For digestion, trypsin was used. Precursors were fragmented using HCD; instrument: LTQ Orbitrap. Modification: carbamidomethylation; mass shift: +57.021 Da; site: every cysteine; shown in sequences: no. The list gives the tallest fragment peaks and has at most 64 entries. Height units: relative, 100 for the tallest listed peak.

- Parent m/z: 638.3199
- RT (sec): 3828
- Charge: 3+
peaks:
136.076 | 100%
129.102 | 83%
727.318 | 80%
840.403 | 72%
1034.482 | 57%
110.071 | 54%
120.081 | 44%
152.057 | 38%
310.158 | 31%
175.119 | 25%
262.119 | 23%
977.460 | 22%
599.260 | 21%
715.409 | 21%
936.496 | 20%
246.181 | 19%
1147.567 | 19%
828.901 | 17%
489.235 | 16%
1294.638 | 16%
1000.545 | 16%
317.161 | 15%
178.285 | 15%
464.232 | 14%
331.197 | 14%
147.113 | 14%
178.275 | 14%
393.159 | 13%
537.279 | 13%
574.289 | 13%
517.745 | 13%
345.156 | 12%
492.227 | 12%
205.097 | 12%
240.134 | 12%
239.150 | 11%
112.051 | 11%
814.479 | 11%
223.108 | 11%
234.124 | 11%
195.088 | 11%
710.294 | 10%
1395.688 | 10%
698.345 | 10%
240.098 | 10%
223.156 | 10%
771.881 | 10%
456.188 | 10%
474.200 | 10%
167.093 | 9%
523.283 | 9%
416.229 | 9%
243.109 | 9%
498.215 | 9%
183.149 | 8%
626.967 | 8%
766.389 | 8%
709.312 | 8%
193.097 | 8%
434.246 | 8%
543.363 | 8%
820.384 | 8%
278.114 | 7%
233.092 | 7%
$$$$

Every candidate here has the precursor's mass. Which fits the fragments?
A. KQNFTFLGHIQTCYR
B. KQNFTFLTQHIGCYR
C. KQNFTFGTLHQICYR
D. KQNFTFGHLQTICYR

(A)

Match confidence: almost certain, 99%
Fragment annotation: 110.071: immonium H; 120.081: b2-H2O++; 136.076: immonium Y; 167.093: int. GH-CO; 175.119: y1; 195.088: int. GH; 234.124: int. NF-CO; 239.150: b2-H2O; 240.134: b2-NH3; 243.109: int. QN; 262.119: int. NF; 489.235: y7++; 498.215: y3; 517.745: y8++; 537.279: b9++; 574.289: y9++; 599.260: y4; 698.345: y11++; 709.312: y5-H2O; 710.294: y5-NH3; 727.318: y5; 766.389: b6; 771.881: y12++; 820.384: y13-NH3++; 828.901: y13++; 840.403: y6; 936.496: b8; 977.460: y7; 1034.482: y8; 1147.567: y9; 1294.638: y10; 1395.688: y11